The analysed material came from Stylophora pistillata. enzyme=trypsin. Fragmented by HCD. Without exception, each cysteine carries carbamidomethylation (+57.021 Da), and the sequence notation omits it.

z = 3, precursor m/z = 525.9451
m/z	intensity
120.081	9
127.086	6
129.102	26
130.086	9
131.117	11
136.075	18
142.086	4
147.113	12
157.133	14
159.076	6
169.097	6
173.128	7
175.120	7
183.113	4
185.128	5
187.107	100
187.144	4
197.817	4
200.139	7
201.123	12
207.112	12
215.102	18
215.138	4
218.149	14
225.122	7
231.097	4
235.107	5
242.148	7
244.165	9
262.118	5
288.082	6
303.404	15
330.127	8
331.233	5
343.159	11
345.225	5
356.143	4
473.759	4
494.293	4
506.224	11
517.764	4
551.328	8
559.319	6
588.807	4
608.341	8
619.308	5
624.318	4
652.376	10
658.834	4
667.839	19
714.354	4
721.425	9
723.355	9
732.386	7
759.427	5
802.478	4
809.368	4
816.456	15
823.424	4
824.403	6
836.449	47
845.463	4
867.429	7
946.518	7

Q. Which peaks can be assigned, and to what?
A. 147.113 (y1 +K), 218.149 (y2 +A), 732.386 (y6), 845.463 (y7 +L), 946.518 (y8 +T), 473.759 (y8++), 588.807 (y10++ +TE), 624.318 (y11++ +A), 667.839 (y12++ +S), 242.148 (b2 +LQ), 129.102 (y1-H2O), 130.086 (y1-NH3), 200.139 (y2-H2O), 201.123 (y2-NH3), 658.834 (y12-H2O++), 723.355 (y13-NH3++), 225.122 (b2-NH3)

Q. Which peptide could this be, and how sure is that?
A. LQSATETLKEQEAK 99%